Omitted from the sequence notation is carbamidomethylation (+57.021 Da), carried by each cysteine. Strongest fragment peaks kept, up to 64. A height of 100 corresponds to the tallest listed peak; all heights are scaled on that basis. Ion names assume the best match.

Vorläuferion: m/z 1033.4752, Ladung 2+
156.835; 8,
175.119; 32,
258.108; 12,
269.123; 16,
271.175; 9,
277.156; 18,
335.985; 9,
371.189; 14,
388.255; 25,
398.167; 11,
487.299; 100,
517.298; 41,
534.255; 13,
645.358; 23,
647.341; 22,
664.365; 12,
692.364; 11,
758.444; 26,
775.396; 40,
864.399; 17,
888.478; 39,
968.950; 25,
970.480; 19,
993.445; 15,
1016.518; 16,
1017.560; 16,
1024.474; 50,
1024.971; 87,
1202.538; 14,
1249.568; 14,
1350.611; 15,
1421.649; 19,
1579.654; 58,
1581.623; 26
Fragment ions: {"y1 +R": 175.119, "y4 +AQL": 487.299, "y7 +MMD": 864.399, "y8 +E": 993.445, "y10 +QQ": 1249.568, "y11 +T": 1350.611, "y12 +A": 1421.649, "y16++": 968.950, "b10": 1202.538, "b13 +MMD": 1579.654, "y2-NH3": 271.175, "b2-NH3": 269.123, "b3-NH3": 398.167, "parent-H2O++": 1024.474, "parent-NH3++": 1024.971, "internal QE": 258.108}
Sequence: EREMVATQQEMMDAQLR
Match confidence: secure, 99%
Alternatives: none
Mass error: -1.6 ppm
Backbone bonds with an ion: 8 of 16
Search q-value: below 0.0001
Protein's organism: Homo sapiens
Precursor neutral mass: 2064.936 Da

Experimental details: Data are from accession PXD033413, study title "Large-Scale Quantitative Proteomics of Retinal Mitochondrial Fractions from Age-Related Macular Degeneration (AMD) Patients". Organism: Homo sapiens. The proteins had been digested by trypsin. For these measurements the instrument was Orbitrap Fusion Lumos.